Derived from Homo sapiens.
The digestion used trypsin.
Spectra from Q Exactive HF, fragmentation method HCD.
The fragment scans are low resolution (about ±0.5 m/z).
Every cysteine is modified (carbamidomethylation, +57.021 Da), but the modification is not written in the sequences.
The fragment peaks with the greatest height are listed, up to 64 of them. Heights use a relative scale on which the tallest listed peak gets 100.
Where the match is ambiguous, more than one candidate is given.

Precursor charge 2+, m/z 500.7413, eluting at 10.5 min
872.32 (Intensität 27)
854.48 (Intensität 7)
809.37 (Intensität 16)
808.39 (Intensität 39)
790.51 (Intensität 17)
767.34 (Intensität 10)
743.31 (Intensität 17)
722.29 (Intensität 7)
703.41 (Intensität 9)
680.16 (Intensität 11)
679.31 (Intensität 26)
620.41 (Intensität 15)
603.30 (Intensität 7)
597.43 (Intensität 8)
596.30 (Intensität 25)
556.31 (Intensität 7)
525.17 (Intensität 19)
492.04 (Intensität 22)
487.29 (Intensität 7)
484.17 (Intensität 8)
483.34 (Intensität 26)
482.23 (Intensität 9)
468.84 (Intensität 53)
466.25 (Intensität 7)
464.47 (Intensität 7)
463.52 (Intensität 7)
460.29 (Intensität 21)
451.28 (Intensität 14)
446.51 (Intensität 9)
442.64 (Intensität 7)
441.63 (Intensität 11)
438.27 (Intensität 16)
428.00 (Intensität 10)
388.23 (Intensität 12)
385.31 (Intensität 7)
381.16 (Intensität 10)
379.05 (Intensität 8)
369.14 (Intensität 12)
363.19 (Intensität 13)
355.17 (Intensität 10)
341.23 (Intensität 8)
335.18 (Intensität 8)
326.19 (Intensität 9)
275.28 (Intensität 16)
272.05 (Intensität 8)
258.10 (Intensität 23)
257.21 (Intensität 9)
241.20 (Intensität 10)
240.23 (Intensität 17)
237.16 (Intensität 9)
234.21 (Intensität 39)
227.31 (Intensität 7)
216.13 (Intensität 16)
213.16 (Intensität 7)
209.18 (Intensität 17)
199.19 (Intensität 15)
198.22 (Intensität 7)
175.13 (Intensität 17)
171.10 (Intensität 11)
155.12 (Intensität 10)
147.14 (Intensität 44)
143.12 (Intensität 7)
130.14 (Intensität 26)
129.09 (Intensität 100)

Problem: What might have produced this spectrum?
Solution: KEM[+15.9949]ASGFSK
Probability correct: 99%

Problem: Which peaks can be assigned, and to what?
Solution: 129.09 is y(1)-H2O | 147.14 is y(1) | 216.13 is y(2)-H2O | 234.21 is y(2) | 240.23 is b(2)-H2O | 258.10 is b(2) | 363.19 is y(3)-H2O or y(7)-H2O++ | 381.16 is y(3) | 388.23 is b(3)-NH3 | 438.27 is y(4) | 525.17 is y(5) | 596.30 is y(6) | 597.43 is y(6) isotope | 603.30 is b(6)-NH3 | 620.41 is b(6) | 743.31 is y(7) | 767.34 is b(7) | 872.32 is y(8)

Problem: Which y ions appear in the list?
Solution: y1, y2, y3, y4, y5, y6, y7 and y8.

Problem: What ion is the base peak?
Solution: The peak at m/z 129.09 is the ion y(1)-H2O, which here means the last residue (K), charge 1+ after loss of water.

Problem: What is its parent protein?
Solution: Membrane-bound acylglycerophosphatidylinositol O-acyltransferase MBOAT7 (MBOAT7, Q96N66), residues 128 to 136.

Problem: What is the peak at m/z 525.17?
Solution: The peak at m/z 525.17 comes from y(5), that is, the last 5 residues (SGFSK), charge 1+.